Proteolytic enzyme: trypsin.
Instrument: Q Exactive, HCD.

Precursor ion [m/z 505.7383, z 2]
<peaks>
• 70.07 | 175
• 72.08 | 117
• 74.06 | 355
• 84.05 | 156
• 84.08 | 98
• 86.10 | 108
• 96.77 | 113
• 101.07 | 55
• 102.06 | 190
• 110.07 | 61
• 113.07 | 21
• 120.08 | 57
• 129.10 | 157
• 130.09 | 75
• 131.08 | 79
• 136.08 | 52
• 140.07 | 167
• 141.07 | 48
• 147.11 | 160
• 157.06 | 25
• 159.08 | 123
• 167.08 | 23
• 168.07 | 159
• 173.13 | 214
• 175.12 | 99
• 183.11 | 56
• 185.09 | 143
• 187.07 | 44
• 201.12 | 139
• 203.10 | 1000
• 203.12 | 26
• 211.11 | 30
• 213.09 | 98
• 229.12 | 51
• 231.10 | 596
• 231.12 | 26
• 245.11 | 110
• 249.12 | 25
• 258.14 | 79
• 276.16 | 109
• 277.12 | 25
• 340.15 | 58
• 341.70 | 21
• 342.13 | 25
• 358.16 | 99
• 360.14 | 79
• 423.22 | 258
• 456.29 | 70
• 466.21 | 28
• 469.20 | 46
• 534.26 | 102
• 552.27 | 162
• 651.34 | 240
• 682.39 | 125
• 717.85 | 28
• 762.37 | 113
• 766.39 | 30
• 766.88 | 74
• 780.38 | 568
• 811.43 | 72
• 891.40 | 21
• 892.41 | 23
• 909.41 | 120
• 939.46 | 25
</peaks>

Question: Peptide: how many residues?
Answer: A total of 8 residues.

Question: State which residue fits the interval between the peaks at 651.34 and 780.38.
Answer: The difference is 129.04, which corresponds to glutamate (E), residue mass 129.04.

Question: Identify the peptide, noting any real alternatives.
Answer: TEEVEFEK
Confidence in the match: 99%

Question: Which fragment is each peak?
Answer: y1 at 147.11 | y2 at 276.16 | y3 at 423.22 | y4 at 552.27 | y5 at 651.34 | y6 at 780.38 | b2 at 231.10 | b3 at 360.14 | y1-H2O at 129.10 | y1-NH3 at 130.09 | y2-H2O at 258.14 | y4-H2O at 534.26 | y6-H2O at 762.37 | y7-H2O at 891.40 | b2-H2O at 213.09 | b3-H2O at 342.13 | a1 at 74.06 | a2 at 203.10 | internal-EV-CO at 201.12 | internal-EV-H2O at 211.11 | internal-EV at 229.12 | internal-EF-CO at 249.12 | internal-EF at 277.12 | internal-EEV-H2O at 340.15 | internal-EEV at 358.16 | immonium V at 72.08 | immonium E-H2O at 84.05 | immonium K-NH3 at 84.08 | immonium E at 102.06 | immonium F at 120.08 | y7-H2O+i at 892.41

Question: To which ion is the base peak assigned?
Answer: m/z 203.10 corresponds to a2, i.e. the first 2 residues (TE), charge 1+, minus CO.

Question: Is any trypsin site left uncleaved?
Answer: Missed cleavages: none.

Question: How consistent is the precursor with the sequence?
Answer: The theoretical m/z is 505.7375, which gives an error of +1.6 ppm.

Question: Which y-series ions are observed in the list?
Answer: y1, y2, y3, y4, y5 and y6.